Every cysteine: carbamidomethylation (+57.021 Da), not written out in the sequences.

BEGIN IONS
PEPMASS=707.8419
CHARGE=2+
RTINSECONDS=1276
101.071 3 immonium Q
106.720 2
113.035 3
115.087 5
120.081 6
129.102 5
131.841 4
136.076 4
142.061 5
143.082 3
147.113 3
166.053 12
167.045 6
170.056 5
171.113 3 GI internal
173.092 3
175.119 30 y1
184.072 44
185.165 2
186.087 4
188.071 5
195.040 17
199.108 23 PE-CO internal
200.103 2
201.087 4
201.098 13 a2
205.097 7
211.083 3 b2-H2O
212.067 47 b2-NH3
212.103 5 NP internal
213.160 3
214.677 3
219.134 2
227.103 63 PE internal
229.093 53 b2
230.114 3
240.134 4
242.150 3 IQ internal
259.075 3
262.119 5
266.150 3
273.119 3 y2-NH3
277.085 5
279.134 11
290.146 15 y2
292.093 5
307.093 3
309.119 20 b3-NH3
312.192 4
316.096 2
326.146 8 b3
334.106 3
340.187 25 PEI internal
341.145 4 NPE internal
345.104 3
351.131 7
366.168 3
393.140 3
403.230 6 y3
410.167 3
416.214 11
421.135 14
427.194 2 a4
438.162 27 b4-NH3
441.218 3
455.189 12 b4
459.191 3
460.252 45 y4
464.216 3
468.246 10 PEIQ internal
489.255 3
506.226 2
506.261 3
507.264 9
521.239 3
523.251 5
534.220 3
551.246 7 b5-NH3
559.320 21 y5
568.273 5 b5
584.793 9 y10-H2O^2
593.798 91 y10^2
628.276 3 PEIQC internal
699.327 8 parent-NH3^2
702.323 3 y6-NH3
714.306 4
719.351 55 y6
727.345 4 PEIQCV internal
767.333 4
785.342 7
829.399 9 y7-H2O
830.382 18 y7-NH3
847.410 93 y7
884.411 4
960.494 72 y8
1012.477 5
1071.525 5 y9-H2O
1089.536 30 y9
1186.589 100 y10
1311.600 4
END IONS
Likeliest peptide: NNPEIQCVGIDR
Posterior probability: 99%
Close rivals: nothing close
Calculated mass: 1413.6671 Da
Share of listed intensity explained: 75%
Backbone bonds with an ion: 10 of 11
From protein: Uncharacterized protein (Q9RDY7)
Residues: 433-444
Taxon: Legionella pneumophila
Residues whose order the peaks leave open: none

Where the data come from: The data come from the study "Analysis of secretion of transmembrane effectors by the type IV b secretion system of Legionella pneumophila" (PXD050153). The sample was taken from Legionella pneumophila. Proteins were subjected to digestion with trypsin. Mass spectrometer Q Exactive, fragmentation HCD.